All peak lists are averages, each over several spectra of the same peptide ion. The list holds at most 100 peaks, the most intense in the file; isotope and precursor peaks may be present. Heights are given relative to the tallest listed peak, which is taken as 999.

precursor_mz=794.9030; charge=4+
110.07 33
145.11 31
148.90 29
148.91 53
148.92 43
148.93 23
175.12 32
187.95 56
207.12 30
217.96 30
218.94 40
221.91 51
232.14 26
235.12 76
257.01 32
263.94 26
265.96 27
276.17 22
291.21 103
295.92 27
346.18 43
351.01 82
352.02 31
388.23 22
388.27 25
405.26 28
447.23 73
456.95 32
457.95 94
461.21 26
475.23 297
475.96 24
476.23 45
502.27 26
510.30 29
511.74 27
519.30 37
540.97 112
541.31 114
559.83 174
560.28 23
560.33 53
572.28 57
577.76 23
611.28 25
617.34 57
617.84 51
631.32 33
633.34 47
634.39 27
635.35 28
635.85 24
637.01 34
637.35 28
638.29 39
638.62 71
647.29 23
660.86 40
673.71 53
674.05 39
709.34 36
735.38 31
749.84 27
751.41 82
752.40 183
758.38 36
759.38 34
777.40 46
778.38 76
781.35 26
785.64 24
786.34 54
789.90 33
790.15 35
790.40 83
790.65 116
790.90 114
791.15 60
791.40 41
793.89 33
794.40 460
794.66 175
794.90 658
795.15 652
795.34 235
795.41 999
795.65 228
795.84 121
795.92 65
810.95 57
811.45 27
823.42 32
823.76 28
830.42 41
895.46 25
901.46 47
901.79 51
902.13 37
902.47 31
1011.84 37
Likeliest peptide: [iTRAQ4plex]-SNEPHTETNSSIDK[iTRAQ4plex]DDVNK[iTRAQ4plex]NNNK[iTRAQ4plex], secure, 99%
PTMs: an iTRAQ 4-plex tag on the N-terminus, an iTRAQ 4-plex tag on K14, an iTRAQ 4-plex tag on K19 and an iTRAQ 4-plex tag on K23 | Chemical formula: C119[13C]12H214N38[15N]4O49 | Intensity explained: 61% | Bonds covered: 14 of 22 | Order not shown by the fragments: T6-N9, S10-D13, K14-D15, N18-K19
Fragment annotation:
y1 +K[iTRAQ4plex]	291.21
y2 +N	405.26
y3 +N	519.30
y4 +N	633.34
y6^2 +NK[iTRAQ4plex]	510.30
y7^2 +V	559.83
y8^2 +D	617.34
y10^2 +K[iTRAQ4plex]D	810.95
y10^3	540.97
y18^3	823.42
y20^3 +PH	901.46
b1 +[iTRAQ4plex]-S	232.14
b2 +N	346.18
b3 +E	475.23
b4 +P	572.28
b5 +H	709.34
b9^2	577.76
y2-NH3	388.23
y3-NH3	502.27
b7-H2O^2	461.21
b8-H2O^2	511.74
a3	447.23
precursor-H2O^4	790.40
precursor-NH3^4	790.65
precursor^4	794.90
internal PH-CO	207.12
internal PH	235.12
imm H	110.07
intact tag	145.11
b3 iso1	476.23
y10^3 iso1	541.31
y7^2 iso1	560.33
y8^2 iso1	617.84
precursor-NH3^4 iso1	790.90
precursor-NH3^4 iso2	791.15
precursor-NH3^4 iso3	791.40
precursor^4 iso1	795.15
precursor^4 iso2	795.41
precursor^4 iso3	795.65
y10^2 iso1	811.45
y18^3 iso1	823.76
y20^3 iso1	901.79
y20^3 iso2	902.13
y20^3 iso3	902.47

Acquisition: Sample source (organism): Plasmodium falciparum. Acquired with HCD fragmentation.